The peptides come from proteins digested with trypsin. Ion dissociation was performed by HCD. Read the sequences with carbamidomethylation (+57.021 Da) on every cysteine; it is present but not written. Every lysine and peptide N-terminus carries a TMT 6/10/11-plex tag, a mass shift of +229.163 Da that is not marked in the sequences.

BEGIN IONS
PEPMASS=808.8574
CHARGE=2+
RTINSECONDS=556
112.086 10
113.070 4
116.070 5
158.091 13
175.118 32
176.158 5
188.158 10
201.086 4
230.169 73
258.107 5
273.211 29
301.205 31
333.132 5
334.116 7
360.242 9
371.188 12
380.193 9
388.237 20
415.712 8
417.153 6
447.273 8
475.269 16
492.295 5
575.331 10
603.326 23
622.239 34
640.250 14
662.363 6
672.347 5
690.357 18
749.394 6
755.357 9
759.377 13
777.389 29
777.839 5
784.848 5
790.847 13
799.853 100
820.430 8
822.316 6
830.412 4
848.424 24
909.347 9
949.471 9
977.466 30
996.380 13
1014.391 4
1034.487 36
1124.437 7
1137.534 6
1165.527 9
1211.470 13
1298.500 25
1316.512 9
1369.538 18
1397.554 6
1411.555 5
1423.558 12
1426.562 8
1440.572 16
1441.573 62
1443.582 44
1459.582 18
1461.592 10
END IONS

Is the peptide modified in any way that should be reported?
Yes. Modification(s): oxidation on M10.

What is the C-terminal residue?
Arginine (R).

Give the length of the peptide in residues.
Residues: 13.

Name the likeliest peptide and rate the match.
ASSQSSAEGM(ox)TCR, confident

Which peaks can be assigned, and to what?
175.118  y1 +R
640.250  y5
1014.391  y9
1316.512  y12 +SSQ
301.205  b1 +A
388.237  b2 +S
475.269  b3 +S
603.326  b4 +Q
690.357  b5 +S
777.389  b6 +S
848.424  b7 +A
977.466  b8 +E
1034.487  b9 +G
158.091  y1-NH3
622.239  y5-H2O
822.316  y7-H2O
909.347  y8-H2O
996.380  y9-H2O
1124.437  y10-H2O
1211.470  y11-H2O
1298.500  y12-H2O
672.347  b5-H2O
759.377  b6-H2O
830.412  b7-H2O
273.211  a1
360.242  a2
447.273  a3
575.331  a4
662.363  a5
749.394  a6
820.430  a7
949.471  a8
799.853  precursor-H2O^2+
201.086  int AE
258.107  int AEG
112.086  imm(R-NH3)
230.169  intact tag